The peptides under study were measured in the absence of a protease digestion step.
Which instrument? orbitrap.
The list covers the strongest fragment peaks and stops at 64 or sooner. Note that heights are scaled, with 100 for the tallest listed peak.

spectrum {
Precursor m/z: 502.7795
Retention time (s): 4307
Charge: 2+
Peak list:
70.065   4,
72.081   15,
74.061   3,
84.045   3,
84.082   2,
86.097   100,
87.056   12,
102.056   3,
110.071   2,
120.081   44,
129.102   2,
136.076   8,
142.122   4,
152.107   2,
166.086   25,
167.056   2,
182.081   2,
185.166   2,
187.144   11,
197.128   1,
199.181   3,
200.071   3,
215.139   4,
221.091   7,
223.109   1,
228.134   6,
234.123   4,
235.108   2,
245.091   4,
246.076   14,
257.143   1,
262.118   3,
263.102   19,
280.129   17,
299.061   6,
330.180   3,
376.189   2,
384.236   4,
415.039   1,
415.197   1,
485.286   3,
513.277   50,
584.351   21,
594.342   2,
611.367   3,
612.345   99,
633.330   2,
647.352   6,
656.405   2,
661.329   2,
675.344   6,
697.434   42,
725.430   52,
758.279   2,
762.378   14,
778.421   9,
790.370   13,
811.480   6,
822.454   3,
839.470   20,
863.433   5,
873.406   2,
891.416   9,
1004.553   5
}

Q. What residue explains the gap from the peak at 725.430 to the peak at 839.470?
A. Between the peaks lies a gap of 114.040, matching asparagine (N), for which the residue mass is 114.043.

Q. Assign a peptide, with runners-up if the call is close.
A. RQVEVINF, 0.99

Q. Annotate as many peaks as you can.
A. 72.081 (Imm-V), 84.045 (Imm-E-H2O), 86.097 (Imm-L/I), 87.056 (Imm-N), 102.056 (Imm-E), 120.081 (Imm-F), 166.086 (y1+), 228.134 (int(QV)), 257.143 (b4++), 262.118 (y2-H2O+), 263.102 (y2-NH3+), 280.129 (y2+), 376.189 (y3-NH3+), 384.236 (b3+), 485.286 (a4+), 513.277 (b4+), 584.351 (a5+), 612.345 (b5+), 697.434 (a6+), 725.430 (b6+), 811.480 (a7+), 822.454 (b7-NH3+), 839.470 (b7+), 1004.553 (precursor+)

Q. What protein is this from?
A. Ran GTPase-activating protein 1 (RANGAP1, P46060), residues 264 to 271.